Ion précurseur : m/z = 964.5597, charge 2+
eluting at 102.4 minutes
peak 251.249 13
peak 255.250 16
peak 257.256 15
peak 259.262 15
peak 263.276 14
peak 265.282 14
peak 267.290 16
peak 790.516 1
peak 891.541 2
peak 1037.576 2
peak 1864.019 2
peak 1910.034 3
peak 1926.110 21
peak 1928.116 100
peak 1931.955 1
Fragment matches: 1037.576: y7+ | 891.541: b6+ | 1928.116: precursor+
Best hit: [+304.2071]-GLTTLTPVSESSK[+304.2071] (prob. 60%)
Precursor neutral mass: 1927.105 Da

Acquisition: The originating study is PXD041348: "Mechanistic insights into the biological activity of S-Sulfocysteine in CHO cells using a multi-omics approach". The sample originates from Cricetulus griseus. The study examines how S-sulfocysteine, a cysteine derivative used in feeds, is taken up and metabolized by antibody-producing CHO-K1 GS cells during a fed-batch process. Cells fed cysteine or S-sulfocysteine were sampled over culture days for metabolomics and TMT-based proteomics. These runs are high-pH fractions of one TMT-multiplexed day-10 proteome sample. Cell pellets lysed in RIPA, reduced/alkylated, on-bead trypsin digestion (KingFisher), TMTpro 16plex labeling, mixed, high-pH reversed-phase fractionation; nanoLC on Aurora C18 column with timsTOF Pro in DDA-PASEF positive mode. The sample: run type: fraction series; strain: CHO-K1 GS; material: cells; extract: tryptic peptides, high pH reversed-phase fraction; fraction: fraction 3. The proteins had been digested by trypsin. Analysis was carried out on timsTOF Pro.